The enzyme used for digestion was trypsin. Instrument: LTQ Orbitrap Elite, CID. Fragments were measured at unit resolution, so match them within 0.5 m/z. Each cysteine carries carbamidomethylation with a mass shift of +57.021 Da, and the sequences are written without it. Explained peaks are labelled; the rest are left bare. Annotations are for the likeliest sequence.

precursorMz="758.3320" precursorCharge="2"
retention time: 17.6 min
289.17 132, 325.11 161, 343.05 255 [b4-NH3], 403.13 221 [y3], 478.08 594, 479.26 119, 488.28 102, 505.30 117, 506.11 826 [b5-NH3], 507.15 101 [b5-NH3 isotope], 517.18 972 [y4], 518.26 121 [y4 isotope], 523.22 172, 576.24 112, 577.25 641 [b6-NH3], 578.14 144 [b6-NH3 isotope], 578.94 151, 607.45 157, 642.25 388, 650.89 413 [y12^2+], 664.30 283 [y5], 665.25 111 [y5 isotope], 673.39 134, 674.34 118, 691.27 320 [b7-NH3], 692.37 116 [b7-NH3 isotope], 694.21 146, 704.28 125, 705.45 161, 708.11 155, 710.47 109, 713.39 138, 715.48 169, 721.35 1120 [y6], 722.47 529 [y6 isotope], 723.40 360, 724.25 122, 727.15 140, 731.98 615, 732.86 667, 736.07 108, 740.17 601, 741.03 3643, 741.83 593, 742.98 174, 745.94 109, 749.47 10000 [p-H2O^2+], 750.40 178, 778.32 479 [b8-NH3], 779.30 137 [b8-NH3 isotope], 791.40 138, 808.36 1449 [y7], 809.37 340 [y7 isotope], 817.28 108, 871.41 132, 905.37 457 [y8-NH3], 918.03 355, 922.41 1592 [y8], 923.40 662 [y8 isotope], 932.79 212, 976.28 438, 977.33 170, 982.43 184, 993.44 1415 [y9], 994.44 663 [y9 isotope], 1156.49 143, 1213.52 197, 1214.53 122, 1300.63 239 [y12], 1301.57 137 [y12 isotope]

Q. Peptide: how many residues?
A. It contains 14 residues.

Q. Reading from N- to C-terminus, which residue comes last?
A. Residue: arginine (R).

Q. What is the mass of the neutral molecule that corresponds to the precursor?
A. 1514.649 Da, calculated as (m/z − 1.00728) × 2.

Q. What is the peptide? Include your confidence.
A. QSSGYANSGFNNNR, 0.99